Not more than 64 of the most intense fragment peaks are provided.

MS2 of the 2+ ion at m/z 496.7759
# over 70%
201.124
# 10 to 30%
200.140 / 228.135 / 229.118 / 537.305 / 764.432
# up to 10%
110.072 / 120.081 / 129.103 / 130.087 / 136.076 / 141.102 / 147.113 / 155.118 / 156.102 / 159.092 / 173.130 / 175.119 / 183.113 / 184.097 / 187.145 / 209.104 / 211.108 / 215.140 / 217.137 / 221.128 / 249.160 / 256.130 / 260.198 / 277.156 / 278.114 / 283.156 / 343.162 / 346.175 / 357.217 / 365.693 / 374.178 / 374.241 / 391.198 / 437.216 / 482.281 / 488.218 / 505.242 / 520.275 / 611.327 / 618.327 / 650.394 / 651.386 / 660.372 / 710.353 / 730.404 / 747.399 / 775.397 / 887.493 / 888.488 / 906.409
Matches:
#1 DINIYNIK [very high, 98%]
Modifications: none
Monoisotopic mass: 991.5338 Da
Matched intensity: 77%
Bond coverage: 6 of 7
Ions assigned: 201.124: a2, 764.432: y6, 537.305: y4, 200.140: int(IN-CO), 228.135: int(IN), 229.118: b2, 147.113: y1, 278.114: int(YN), 391.198: int(NIY), 136.076: Y immonium, 374.241: y3, 129.103: y1-H2O, 650.394: y5, 343.162: b3, 505.242: int(NIYN), 747.399: y6-NH3, 260.198: y2, 130.087: y1-NH3, 357.217: y3-NH3, 520.275: y4-NH3, 249.160: int(IY-CO), 211.108: b2-H2O, 277.156: int(IY)

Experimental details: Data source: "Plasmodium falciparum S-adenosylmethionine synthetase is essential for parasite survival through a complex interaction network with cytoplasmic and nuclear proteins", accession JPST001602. Recorded for this sample: organism: Plasmodium falciparum; strain: NF54; extract: streptavidin pull-down of biotinylated proteins; method: nanoLC-MS/MS Orbitrap Exploris 480 DDA positive mode. The proteins were cleaved with trypsin. The fragments were produced by HCD.